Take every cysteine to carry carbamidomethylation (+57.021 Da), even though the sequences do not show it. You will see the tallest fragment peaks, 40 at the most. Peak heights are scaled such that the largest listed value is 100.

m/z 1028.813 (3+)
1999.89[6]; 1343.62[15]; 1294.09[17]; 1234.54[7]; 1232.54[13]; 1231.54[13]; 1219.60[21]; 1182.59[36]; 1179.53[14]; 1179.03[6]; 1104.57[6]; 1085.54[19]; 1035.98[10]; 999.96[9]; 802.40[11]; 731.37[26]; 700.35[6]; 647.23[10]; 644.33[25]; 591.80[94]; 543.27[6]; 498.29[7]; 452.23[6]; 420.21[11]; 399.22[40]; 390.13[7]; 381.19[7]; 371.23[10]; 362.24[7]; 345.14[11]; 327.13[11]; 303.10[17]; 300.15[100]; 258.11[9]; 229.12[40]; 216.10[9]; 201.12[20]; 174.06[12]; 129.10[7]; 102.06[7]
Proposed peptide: DLAVVTQSAEAPAEEDLLGPN[Deamidated]CYYDKSK
Assignment confidence: 80%
Other possibilities: DLAVVTQ[Deamidated]SAEAPAEEDLLGPNCYYDKSK, probability 10%
Protein: Protein LSM14 homolog B (LSM14B, Q9BX40) | Precursor neutral mass: 3083.417 Da
Annotated peaks (first sequence):
102.06  imm(E)
129.10  y1-H2O
201.12  a2
216.10  internal QS
229.12  b2
300.15  b3
362.24  y3
371.23  a4
399.22  b4
498.29  b5
1035.98  y18++
1085.54  b11
1179.53  y21++
1182.59  b12
1232.54  y10
1234.54  y22-H2O++
1294.09  y23++
1343.62  y24++
1999.89  y17

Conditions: The sample was sourced from Homo sapiens. Recorded for this sample: method: strong cation exchange fractionation; extract: strong cation exchange peptide fraction; fraction: SCX fraction 3. The digestion used trypsin. The technique used to fragment the peptides was HCD.